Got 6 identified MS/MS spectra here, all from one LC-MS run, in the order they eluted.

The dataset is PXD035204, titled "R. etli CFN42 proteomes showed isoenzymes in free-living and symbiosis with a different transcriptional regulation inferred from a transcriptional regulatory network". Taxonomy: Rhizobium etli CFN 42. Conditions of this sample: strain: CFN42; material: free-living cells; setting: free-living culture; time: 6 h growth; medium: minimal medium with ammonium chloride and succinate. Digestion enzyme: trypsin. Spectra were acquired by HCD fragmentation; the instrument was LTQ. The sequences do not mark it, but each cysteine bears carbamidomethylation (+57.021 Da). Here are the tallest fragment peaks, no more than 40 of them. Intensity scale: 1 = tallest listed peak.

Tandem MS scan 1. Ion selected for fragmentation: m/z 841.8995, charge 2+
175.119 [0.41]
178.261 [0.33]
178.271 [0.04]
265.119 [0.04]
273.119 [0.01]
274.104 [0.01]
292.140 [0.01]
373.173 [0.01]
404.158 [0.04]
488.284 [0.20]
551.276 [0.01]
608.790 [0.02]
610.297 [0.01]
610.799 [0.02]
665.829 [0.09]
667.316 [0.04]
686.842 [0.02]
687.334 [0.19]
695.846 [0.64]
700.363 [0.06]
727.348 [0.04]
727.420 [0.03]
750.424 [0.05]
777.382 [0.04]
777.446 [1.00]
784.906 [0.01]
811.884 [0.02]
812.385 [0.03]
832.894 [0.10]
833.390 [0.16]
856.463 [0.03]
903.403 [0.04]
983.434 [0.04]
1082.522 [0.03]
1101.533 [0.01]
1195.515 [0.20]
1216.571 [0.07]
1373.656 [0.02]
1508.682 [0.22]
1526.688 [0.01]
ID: YEPGHNERPDVVDR
Conf.: very likely, 90%
Monoisotopic mass: 1681.7808 Da | Intensity explained: 55% | Source protein: DNA-3-methyladenine glycosylase I protein (tag, Q2KC10) | Location: 131-144 | Residues the ladder does not order: Y1-E2, P3-E7, P9-D10, V11-D13
Peaks accounted for: {"y1 +R": 175.12, "y4 +VVD": 488.28, "y6 +PD": 700.36, "y7 +R": 856.46, "y12²⁺": 695.85, "b8": 983.43, "b10 +PD": 1195.52, "b13 +VVD": 1508.68, "y2-NH3": 273.12, "y9-NH3": 1082.52, "y10-NH3²⁺": 610.30, "y12-NH3": 1373.66, "y12-H2O²⁺": 686.84, "y12-NH3²⁺": 687.33, "a2": 265.12, "prec-H2O²⁺": 832.89, "prec-NH3²⁺": 833.39, "internal-PGH": 292.14, "y10-NH3²⁺ isotope": 610.80}

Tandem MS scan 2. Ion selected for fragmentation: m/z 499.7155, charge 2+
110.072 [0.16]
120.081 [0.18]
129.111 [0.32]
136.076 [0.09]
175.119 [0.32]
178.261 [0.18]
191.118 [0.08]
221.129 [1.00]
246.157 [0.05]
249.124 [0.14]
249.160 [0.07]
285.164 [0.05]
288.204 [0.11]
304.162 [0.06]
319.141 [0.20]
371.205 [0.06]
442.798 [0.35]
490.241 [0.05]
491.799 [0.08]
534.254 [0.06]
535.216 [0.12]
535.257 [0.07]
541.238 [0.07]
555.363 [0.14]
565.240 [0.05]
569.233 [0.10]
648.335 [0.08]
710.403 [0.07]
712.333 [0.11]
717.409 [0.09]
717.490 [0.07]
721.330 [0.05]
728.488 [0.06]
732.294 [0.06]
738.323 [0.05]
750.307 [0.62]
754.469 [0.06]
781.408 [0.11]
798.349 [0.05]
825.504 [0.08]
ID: TFSQSEHY
Conf.: very likely, 90%
Monoisotopic mass: 997.4141 Da | Intensity explained: 45% | Source protein: Probable oxidoreductase protein (RHE_PE00386, Q2K125) | Location: 251-258 | Residues the ladder does not order: T1-F2, S3-Q4, S5-E6, H7-Y8
Peaks accounted for: {"y2 +HY": 319.14, "y4 +SE": 535.22, "y6 +SQ": 750.31, "b2 +TF": 249.12, "y6-H2O": 732.29, "a2": 221.13, "imm(H)": 110.07, "imm(F)": 120.08, "imm(Y)": 136.08}

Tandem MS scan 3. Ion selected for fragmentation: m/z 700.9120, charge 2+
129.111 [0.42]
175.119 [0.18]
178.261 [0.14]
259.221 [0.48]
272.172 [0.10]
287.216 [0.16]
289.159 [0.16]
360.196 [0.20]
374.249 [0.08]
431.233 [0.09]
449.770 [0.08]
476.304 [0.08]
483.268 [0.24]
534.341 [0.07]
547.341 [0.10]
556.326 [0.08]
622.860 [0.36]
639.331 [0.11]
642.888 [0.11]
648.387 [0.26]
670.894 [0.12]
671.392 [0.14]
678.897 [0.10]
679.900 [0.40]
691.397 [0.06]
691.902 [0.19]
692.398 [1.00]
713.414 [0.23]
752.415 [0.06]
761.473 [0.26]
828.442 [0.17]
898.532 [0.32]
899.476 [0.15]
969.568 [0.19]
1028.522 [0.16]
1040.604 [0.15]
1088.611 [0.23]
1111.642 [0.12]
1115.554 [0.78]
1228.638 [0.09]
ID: RRPVAGTEFVIR
Conf.: very likely, 90%
Monoisotopic mass: 1399.8048 Da | Intensity explained: 24% | Source protein: Glutamate synthase small subunit protein (gltD, Q2K4B5) | Location: 382-393 | Residues the ladder does not order: P3-E8, F9-I11
Peaks accounted for: {"y1 +R": 175.12, "y4 +FVI": 534.34, "y10": 1088.61, "y11²⁺ +R": 622.86, "prec-H2O²⁺": 691.90, "prec-NH3²⁺": 692.40}

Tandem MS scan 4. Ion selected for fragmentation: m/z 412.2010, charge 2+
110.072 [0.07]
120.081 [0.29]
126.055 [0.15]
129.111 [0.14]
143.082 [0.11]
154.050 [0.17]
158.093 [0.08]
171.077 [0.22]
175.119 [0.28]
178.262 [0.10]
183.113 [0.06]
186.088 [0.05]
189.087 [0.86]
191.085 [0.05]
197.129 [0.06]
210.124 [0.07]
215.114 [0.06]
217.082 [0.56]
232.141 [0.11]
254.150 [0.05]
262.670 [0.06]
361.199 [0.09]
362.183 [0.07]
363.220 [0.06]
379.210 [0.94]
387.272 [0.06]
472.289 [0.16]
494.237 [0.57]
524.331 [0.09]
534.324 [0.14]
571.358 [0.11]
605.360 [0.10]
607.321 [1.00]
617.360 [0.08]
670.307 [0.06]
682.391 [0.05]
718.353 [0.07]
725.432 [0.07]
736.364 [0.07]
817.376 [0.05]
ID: SELDFGR
Conf.: near certain, 99%
Monoisotopic mass: 822.3872 Da | Intensity explained: 68% | Source protein: Arginine--tRNA ligase (argS, Q2K975) | Location: 26-32 | Residues the ladder does not order: none
Peaks accounted for: {"y1 +R": 175.12, "y2 +G": 232.14, "y3 +F": 379.21, "y4 +D": 494.24, "y5 +L": 607.32, "y6 +E": 736.36, "b2 +SE": 217.08, "y1-NH3": 158.09, "y2-NH3": 215.11, "y3-H2O": 361.20, "y3-NH3": 362.18, "y6-H2O": 718.35, "a2": 189.09, "imm(F)": 120.08}

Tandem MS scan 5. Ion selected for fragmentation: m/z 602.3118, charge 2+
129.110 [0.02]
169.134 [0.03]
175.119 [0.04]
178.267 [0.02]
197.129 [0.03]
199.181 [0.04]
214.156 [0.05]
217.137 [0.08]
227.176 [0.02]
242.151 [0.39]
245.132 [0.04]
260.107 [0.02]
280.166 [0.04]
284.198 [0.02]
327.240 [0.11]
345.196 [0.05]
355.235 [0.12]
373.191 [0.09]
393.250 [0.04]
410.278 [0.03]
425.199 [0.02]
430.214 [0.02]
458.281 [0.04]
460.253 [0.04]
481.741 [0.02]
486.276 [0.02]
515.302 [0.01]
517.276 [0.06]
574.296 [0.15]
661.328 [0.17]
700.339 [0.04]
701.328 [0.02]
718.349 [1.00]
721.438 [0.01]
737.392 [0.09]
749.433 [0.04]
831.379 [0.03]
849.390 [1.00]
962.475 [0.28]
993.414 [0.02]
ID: AGIIMGSGGPSTR
Conf.: near certain, 99%
Monoisotopic mass: 1202.6078 Da | Intensity explained: 87% | Source protein: 3-oxoacyl-[acyl-carrier-protein] synthase 1 (fabB, Q2KE03) | Location: 102-114 | Residues the ladder does not order: A1-I3, P10-T12
Peaks accounted for: {"y1 +R": 175.12, "y4 +PST": 460.25, "y5 +G": 517.28, "y6 +G": 574.30, "y7 +S": 661.33, "y8 +G": 718.35, "y9 +M": 849.39, "y9²⁺": 425.20, "y10 +I": 962.48, "y10²⁺": 481.74, "b3 +AGI": 242.15, "b4 +I": 355.24, "b5 +M": 486.28, "y8-H2O": 700.34, "y8-NH3": 701.33, "y9-H2O": 831.38, "a3": 214.16, "a4": 327.24, "a5": 458.28, "internal-II-CO": 199.18, "internal-IM-CO": 217.14, "internal-II": 227.18, "internal-IM": 245.13, "internal-GII": 284.20}

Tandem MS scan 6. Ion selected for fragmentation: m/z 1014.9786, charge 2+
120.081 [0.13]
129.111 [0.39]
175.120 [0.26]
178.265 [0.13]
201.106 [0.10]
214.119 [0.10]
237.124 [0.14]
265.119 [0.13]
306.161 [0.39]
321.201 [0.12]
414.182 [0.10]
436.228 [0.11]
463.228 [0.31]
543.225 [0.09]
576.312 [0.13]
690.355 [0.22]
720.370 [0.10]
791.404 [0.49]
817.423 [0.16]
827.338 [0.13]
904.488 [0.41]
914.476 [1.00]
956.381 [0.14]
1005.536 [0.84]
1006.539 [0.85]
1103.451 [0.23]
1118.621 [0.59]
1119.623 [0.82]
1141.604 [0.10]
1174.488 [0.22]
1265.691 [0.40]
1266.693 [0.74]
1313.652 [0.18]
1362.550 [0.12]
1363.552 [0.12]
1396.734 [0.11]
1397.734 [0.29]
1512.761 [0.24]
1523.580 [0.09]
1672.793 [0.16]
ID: VNGSCDMFLTLTNLGSGSR
Conf.: near certain, 99%
Monoisotopic mass: 2027.9405 Da | Intensity explained: 43% | Source protein: Outer membrane lipoprotein omp19 (omp4, Q2K3E7) | Location: 95-113 | Residues the ladder does not order: V1-N2, G3-D6, G15-S18
Peaks accounted for: {"y1 +R": 175.12, "y5": 463.23, "y6 +L": 576.31, "y7 +N": 690.36, "y8 +T": 791.40, "y9 +L": 904.49, "y10 +T": 1005.54, "y11 +L": 1118.62, "y12 +F": 1265.69, "y13 +M": 1396.73, "b2 +VN": 214.12, "imm(F)": 120.08, "y10 isotope": 1006.54}